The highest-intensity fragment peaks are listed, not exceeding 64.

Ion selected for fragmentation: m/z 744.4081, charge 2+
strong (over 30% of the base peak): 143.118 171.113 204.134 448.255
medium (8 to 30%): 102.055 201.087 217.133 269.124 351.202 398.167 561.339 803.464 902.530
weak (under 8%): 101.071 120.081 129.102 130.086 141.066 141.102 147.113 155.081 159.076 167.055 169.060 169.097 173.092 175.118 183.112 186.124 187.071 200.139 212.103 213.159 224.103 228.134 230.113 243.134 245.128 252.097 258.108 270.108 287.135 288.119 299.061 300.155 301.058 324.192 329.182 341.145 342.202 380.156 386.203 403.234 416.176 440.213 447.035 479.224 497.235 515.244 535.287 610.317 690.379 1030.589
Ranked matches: unassigned
Observed mass: 1486.802 Da

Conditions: The sample was obtained from Mus musculus. Sample conditions: strain: CD1; material: plasma; extract: heparin-bound fraction; health: normal pancreas. Protein digestion was performed with trypsin. The data come from Q Exactive.